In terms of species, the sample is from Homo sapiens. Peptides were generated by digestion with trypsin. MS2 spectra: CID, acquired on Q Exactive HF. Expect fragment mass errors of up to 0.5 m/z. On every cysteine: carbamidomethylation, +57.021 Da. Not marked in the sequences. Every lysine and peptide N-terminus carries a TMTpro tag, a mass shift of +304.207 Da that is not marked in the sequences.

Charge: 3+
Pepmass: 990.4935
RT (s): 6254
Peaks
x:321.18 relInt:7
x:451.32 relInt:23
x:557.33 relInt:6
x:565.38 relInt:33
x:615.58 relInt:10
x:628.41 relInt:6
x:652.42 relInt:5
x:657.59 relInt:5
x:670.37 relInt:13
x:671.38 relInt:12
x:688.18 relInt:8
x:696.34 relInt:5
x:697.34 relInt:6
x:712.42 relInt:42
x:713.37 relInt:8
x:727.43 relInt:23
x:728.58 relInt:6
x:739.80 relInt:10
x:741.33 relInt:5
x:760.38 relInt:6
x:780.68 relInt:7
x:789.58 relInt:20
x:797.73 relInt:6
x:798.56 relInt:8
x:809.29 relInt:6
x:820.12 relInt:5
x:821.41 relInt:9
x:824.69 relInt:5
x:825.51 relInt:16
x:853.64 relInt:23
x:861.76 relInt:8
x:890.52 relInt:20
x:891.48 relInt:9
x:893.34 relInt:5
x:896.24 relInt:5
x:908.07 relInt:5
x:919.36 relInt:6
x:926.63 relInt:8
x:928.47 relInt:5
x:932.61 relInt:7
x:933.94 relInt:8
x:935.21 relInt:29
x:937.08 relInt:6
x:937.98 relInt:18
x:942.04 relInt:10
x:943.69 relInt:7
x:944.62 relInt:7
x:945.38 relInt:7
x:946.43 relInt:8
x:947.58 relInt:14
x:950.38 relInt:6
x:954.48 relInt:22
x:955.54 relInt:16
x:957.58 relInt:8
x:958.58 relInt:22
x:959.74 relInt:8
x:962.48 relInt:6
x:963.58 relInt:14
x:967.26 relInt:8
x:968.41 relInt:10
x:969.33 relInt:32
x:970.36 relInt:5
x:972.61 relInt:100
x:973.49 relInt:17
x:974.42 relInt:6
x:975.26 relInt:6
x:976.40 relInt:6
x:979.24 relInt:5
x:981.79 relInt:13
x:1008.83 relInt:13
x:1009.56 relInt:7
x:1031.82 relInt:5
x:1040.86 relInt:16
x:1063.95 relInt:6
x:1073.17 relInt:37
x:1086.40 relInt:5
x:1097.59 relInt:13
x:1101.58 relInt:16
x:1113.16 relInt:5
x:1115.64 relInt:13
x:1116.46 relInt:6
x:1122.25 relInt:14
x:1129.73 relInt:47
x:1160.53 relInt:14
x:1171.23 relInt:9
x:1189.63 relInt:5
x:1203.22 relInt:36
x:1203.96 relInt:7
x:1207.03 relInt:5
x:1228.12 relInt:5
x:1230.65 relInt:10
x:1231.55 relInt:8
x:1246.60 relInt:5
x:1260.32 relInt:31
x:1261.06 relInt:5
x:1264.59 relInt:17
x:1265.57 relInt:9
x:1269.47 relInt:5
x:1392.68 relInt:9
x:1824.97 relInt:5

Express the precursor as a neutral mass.
2968.459 Da; that is (m/z − 1.00728) times 3.

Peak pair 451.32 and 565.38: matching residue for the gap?
The gap amounts to 114.06; the matching residue is asparagine (N) at residue mass 114.04.

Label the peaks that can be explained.
1129.73 is b17++, 712.42 is y3, 1073.17 is b16++, 1203.22 is b18++, 565.38 is y2, 1260.32 is b19++, 935.21 is b14++, 853.64 is b13++, 451.32 is y1, 727.43 is b4, 954.48 is y5, 890.52 is b5, 789.58 is b12++, 1264.59 is y7 or y19++, 825.51 is y4, 1040.86 is y15++, 955.54 is y5 M+1, 1101.58 is y6, 963.58 is y13++, 1122.25 is y16++, 947.58 is b6, 1097.59 is b8-H2O, 1115.64 is b8, 1008.83 is b15++, 739.80 is b11++, 1230.65 is b9, 1392.68 is y8, 891.48 is b5 M+1, 1231.55 is b9 M+1, 713.37 is y3 M+1, 1063.95 is b16-H2O++, 557.33 is b2, 628.41 is b3, 1116.46 is b8 M+1, 728.58 is b4 M+1, 820.12 is y10++, 1207.03 is y18++, 1113.16 is y16-H2O++, 1246.60 is y7-H2O

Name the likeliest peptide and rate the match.
HDAVYGPADTM[+15.9949]VQYM[+15.9949]ELFNK (0.99)